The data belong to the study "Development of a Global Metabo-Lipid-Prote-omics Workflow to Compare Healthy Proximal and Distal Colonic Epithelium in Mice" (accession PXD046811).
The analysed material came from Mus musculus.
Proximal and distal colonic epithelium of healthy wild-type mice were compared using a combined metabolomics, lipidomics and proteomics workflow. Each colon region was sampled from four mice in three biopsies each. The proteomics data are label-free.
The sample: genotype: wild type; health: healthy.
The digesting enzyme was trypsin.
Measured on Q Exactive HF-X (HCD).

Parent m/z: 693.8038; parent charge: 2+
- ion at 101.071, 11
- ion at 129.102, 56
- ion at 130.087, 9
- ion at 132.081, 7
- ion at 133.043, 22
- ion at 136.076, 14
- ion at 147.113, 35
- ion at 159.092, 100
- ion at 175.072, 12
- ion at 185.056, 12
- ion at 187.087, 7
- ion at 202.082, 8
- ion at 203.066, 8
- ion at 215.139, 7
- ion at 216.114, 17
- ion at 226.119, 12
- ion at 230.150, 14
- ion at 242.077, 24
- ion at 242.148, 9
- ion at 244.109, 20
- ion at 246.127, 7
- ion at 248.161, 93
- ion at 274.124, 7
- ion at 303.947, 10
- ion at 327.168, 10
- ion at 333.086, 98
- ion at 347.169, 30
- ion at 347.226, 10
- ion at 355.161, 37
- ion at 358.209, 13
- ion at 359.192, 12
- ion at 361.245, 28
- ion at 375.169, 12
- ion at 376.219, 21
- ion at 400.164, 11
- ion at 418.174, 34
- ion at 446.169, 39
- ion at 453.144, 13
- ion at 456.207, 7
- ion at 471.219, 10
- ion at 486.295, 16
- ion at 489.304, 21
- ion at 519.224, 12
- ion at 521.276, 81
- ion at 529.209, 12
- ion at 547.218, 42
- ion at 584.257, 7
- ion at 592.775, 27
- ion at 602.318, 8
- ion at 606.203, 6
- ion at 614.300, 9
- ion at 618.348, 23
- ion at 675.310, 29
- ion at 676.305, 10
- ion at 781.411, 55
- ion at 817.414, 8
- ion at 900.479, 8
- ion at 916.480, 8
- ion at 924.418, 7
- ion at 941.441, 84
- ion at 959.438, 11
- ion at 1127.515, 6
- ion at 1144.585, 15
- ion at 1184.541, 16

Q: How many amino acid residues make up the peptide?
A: The peptide is 11 residues long.

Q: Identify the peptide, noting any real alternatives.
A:
#1 DSGWC(+57.02)YEIQTK (secure, 99%)

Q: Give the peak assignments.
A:
immonium Q	101.071
y1-H2O	129.102
y1-NH3	130.087
immonium C(cam)	133.043
immonium Y	136.076
y1	147.113
immonium W	159.092
a2	175.072
b2-H2O	185.056
b2	203.066
int. GW-CO	216.114
y2-H2O	230.150
b3-H2O	242.077
int. IQ	242.148
int. GW	244.109
y2	248.161
y3-H2O	358.209
y3-NH3	359.192
y3	376.219
a4	418.174
b4	446.169
int. C(+57.02)YE	453.144
y7²⁺	471.219
y4	489.304
y9-NH3²⁺	584.257
y9²⁺	592.775
b5	606.203
y5	618.348
y6	781.411
y7-NH3	924.418
y7	941.441
y8	1127.515
y9	1184.541